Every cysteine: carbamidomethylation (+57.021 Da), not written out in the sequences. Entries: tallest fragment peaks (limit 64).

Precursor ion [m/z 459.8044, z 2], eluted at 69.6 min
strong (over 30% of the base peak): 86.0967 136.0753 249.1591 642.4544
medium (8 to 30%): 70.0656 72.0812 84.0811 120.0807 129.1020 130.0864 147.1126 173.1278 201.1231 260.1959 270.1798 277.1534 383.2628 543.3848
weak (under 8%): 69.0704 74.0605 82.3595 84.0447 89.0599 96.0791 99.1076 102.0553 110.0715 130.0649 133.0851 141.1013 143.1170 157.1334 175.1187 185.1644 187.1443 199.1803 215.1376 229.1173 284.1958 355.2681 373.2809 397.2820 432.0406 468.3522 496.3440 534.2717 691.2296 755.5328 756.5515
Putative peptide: YIVGLIIK (confident)
Mods: none
Chemical formula: C46H79N9O10
Calculated monoisotopic mass: 917.5950 Da
Error: -0.8 ppm
Intensity explained: 75%
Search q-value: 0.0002
Taxon: Nasonia vitripennis
Measured neutral mass: 917.594 Da
Order taken from the database: G4-L5
Peaks accounted for:
147.1126	y1
260.1959	y2
373.2809	y3
543.3848	y5
642.4544	y6
755.5328	y7
277.1534	b2
129.1020	y1-18
130.0864	y1-17
355.2681	y3-18
468.3522	y4-18
249.1591	a2
270.1798	int(IVG)
284.1958	int(GLI)
383.2628	int(IVGL)
397.2820	int(GLII)
72.0812	Imm-V
84.0811	Imm-K-17
86.0967	Imm-L/I
136.0753	Imm-Y

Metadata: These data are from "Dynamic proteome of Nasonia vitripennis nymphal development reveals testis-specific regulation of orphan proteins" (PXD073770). The sample was taken from Nasonia vitripennis. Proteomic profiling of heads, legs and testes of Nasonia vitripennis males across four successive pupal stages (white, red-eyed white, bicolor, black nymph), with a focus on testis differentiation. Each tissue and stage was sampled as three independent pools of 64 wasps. The protease here was trypsin. These spectra were measured on Q Exactive HF.